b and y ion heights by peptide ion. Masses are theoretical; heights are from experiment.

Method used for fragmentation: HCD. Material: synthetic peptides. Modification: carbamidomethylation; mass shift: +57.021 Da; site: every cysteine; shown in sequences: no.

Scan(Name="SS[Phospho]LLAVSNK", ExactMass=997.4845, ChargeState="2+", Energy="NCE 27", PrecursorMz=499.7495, mz_values=np.array([147.113,255.038,261.156,316.192,348.188,368.122,447.256,481.206,518.293,631.377,744.461]), intensity_values=np.array([400,600,700,300,3501,600,3601,200,9999,7299,1000]), ion=["y1","b2","y2","y6^2","y3","b3","y4","b4","y5","y6","y7"])

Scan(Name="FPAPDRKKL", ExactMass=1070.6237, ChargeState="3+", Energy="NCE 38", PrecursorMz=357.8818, mz_values=np.array([132.102,245.128,260.197,272.700,378.740,388.292,414.259,544.393,659.420,756.473,827.510]), intensity_values=np.array([1100,400,1300,300,3100,600,400,2800,2600,9999,3100]), ion=["y1","b2","y2","y4^2","y6^2","y3","y7^2","y4","y5","y6","y7"])

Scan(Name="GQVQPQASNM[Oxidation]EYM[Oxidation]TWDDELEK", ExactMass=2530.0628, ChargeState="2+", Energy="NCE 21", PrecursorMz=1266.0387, mz_values=np.array([147.113,186.087,276.155,285.156,389.239,413.214,510.267,518.282,633.309,638.326,709.363,748.336,796.395,910.438,934.415,1035.463,1057.473,1059.935,1123.964,1173.499,1182.498,1186.516,1345.562,1349.579,1474.604,1496.615,1597.662,1621.640,1735.683,1783.741,1822.715,1893.752,1898.768]), intensity_values=np.array([227,1363,568,1250,454,1590,114,568,568,795,1250,1023,568,227,568,795,227,9999,1817,909,454,454,454,341,341,454,227,227,341,227,454,454,227]), ion=["y1","b2","y2","b3","y3","b4","b5","y4","y5","b6","b7","y6","b8","b9","y7","y8","b10","y17^2","y18^2","y19^2","y9","b11","y10","b12","y11","b13","b14","y12","y13","b15","y14","y15","b16"])

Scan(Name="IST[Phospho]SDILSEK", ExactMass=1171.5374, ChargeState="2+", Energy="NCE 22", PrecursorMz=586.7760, mz_values=np.array([147.113,201.123,276.155,363.187,382.137,469.169,476.271,530.234,584.196,589.356,697.280,704.383,791.415,810.365,972.429,1059.461]), intensity_values=np.array([1000,5898,800,3701,1500,500,2500,2800,1400,1500,500,2500,4299,900,5898,9999]), ion=["y1","b2","y2","y3","b3","b4","y4","y9^2","b5","y5","b6","y6","y7","b7","y8","y9"])

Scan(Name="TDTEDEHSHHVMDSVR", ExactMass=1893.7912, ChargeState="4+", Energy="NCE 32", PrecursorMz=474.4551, mz_values=np.array([175.119,217.082,274.187,318.130,353.681,361.219,402.193,422.211,445.207,476.246,483.549,490.740,526.564,526.699,534.256,560.246,562.199,595.229,598.588,602.786,607.287,667.307,706.355,724.820,789.342,843.414,980.473,1067.505]), intensity_values=np.array([2099,4599,300,200,200,4199,700,4399,500,3100,1400,1200,1500,200,2400,4799,100,500,2600,2199,9999,1500,5898,6699,3200,2300,800,800]), ion=["y1","b2","y2","b3","y6^2","y3","y10^3","y7^2","y11^3","y4","y12^3","y8^2","y13^3","b9^2","y9^2","y14^3","b5","b10^2","y15^3","y10^2","y5","y11^2","y6","y12^2","y13^2","y7","y8","y9"])